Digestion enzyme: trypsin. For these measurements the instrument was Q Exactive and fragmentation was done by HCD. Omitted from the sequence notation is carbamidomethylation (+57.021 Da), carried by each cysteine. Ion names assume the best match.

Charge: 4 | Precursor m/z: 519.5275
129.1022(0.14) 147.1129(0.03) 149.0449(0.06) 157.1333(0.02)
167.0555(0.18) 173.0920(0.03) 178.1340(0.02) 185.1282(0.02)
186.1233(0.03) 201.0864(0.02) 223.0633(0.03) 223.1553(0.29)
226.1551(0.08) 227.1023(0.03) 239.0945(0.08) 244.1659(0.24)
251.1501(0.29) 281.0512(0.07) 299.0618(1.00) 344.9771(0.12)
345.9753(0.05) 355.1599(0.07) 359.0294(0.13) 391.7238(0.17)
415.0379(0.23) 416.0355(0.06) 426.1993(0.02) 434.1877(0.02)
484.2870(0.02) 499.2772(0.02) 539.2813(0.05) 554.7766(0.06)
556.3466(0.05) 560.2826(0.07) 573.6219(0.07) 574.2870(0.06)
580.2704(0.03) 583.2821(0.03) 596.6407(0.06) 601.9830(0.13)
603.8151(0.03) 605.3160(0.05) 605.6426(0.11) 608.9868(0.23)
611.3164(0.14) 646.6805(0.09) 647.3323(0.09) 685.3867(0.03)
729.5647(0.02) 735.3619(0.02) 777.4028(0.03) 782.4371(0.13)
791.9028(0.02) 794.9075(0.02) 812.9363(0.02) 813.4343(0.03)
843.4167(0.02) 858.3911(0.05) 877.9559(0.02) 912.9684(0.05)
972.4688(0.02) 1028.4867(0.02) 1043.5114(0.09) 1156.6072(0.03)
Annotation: [(223.16, "a2"), (251.15, "b2"), (244.17, "y2"), (608.99, "y17³⁺"), (391.72, "y7²⁺"), (611.32, "b17³⁺"), (129.10, "y1-H2O"), (782.44, "y7"), (647.33, "b12²⁺"), (646.68, "y18³⁺"), (226.16, "y2-H2O"), (573.62, "b16³⁺"), (355.16, "int PEQ"), (554.78, "b10²⁺"), (574.29, "b11-H2O²⁺"), (912.97, "y17²⁺"), (539.28, "int PEQAL"), (556.35, "y5"), (583.28, "b11²⁺"), (580.27, "b5"), (813.43, "y15²⁺ isotope"), (685.39, "y6"), (147.11, "y1"), (812.94, "y15²⁺"), (499.28, "y14³⁺"), (426.20, "int PEQA"), (484.29, "y9²⁺")]
Possible peptides: {"HIAEETARAEGKPEQALPK": "high, 99%"}
Share of listed intensity explained: 45%; Backbone bonds with an ion: 12 of 18; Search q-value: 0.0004; Measured neutral mass: 2074.081 Da; Order not shown by the fragments: A3-E4, T6-E10, Q15-A16